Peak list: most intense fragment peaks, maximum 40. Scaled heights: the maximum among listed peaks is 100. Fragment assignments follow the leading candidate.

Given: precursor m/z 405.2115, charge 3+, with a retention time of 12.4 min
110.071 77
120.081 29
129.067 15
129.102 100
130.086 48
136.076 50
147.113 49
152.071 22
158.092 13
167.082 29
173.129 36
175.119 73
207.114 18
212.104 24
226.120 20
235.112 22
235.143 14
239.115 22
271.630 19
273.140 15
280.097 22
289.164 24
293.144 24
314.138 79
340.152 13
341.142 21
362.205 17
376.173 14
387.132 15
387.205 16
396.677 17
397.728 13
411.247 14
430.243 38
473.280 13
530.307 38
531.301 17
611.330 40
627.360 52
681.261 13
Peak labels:
175.119 → y1
473.280 → y4
530.307 → y5
627.360 → y6
239.115 → b2
376.173 → b3
158.092 → y1-NH3
226.120 → int(PGA)
110.071 → immonium H
Match: HTHPNPGAVQR
Confidence: 99%
PTMs: none; Elemental formula: C51H80N20O15; Calculated mass: 1212.6112 Da; Precursor mass error: +1.2 ppm; Share of listed intensity explained: 27%; Protein: RE09848p (Dmel\CG13014, Q9VXF0); Taxon: Drosophila melanogaster

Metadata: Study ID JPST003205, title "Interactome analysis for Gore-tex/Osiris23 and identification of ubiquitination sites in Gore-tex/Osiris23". Sample from Drosophila melanogaster. Sample details: strain: Schneider 2 (S2) cells; material: cultured cells; medium: Sf-900II serum-free medium. Peptides were produced with trypsin as the protease.